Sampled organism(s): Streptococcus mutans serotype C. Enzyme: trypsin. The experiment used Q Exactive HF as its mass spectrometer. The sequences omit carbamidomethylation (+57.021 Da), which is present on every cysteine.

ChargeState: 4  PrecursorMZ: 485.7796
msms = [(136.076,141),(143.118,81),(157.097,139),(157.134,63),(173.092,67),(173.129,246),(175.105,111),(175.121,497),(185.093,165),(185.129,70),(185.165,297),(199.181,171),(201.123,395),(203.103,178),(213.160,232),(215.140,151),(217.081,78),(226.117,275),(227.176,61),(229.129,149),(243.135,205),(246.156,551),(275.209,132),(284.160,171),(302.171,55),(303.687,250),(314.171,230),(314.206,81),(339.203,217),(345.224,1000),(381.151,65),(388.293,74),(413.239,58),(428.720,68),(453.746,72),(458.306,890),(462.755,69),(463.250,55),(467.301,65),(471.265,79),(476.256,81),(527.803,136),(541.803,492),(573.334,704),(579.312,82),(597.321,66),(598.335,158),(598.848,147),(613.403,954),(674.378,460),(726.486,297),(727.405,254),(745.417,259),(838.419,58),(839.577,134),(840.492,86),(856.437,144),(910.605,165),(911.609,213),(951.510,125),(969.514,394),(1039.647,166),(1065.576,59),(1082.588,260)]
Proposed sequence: FKNHELSLLLATDLVAR, low, 60%; or FKNHEISLLLATDLVAR, very low, 35%
Fragment assignments (first sequence):
ion	m/z
y3	345.224
y4	458.306
y5	573.334
y2	246.156
y1	175.121
b9(2+)	541.803
y6	674.378
int. LS	201.123
b8	969.514
int. LV-CO	185.165
b9	1082.588
y7	745.417
y7-H2O	727.405
int. LS-CO	173.129
int. LV	213.160
int. EL	243.135
int. LL-CO	199.181
b10(2+)	598.335
int. EL-CO	215.140
y2-NH3	229.129
b7	856.437
b8-H2O	951.510
y8-H2O	840.492
int. LSL	314.206
b8-H2O(2+)	476.256
int. TD	217.081
int. LA	185.129
b7(2+)	428.720
int. AT	173.092
int. NHE	381.151
int. LA-CO	157.134
int. LL	227.176
b9-NH3	1065.576
b7-H2O	838.419
Another precursor seems to contribute: TTVLEAILPQLKK, charge 3, m/z 485.30; its peaks: b2 203.103, y2 275.209, b3 302.171, y3 388.293, y5 613.403, y6 726.486, y8 910.605, y9 1039.647